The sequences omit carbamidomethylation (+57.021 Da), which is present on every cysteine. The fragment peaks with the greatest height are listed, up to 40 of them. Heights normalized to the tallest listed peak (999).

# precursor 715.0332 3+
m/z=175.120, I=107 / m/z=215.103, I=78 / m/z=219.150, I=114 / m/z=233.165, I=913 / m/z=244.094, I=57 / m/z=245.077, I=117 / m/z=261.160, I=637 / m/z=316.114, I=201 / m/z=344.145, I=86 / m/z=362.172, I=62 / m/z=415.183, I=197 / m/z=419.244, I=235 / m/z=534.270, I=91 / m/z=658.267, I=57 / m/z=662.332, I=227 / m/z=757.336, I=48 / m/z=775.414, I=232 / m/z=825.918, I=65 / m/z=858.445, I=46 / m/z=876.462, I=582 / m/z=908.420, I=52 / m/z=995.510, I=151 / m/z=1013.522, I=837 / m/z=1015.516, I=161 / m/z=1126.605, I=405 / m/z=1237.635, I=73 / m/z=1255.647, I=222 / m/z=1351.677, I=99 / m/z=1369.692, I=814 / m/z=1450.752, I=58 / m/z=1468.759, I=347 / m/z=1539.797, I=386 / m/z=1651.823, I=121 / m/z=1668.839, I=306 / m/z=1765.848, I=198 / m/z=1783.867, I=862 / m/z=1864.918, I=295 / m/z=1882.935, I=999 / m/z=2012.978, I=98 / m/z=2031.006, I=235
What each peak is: 175.12 = y1 +R, 419.24 = y3 +ML, 534.27 = y4 +D, 662.33 = y5 +Q, 775.41 = y6 +I, 876.46 = y7 +T, 1013.52 = y8 +H, 1126.61 = y9 +L, 1255.65 = y10 +E, 1369.69 = y11 +N, 1468.76 = y12 +V, 1539.80 = y13 +A, 1668.84 = y14 +E, 1783.87 = y15 +D, 1882.94 = y16 +V, 261.16 = b2 +IF, 858.45 = y7-H2O, 995.51 = y8-H2O, 1237.64 = y10-H2O, 1450.75 = y12-H2O, 1651.82 = y14-NH3, 825.92 = y14-H2O++, 1765.85 = y15-H2O, 1864.92 = y16-H2O, 2012.98 = y17-NH3, 233.17 = a2, 215.10 = internal-VD, 244.09 = internal-NE, 245.08 = internal-DE, 316.11 = internal-DEA, 344.15 = internal-VDE, 362.17 = internal-FVD, 415.18 = internal-VDEA
Proposed sequence: IFVDEAVNELHTIQDMLR (confidence 0.99)
Theoretical neutral mass: 2142.0779 Da
Share of listed intensity explained: 93%
Bonds covered: 15 of 17
Source protein: Ribosomal protein uL3 glutamine methyltransferase (prmB, A0A330GHE8)
Protein positions: 4-21
Order not fixed by the main ion series: I1-F2, M16-L17

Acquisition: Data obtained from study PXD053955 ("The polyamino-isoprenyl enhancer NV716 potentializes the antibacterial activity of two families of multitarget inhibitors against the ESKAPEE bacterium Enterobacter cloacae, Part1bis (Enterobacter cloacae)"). Origin (species): Enterobacter cloacae. Experimental condition: strain: ATCC 23355; material: cell lysate; extract: streptavidin enrichment of click-labelled proteins. The protease used was trypsin. Data were collected on Q Exactive Plus. Fragment m/z values are singly charged equivalents where a charge could be assigned, and as recorded otherwise.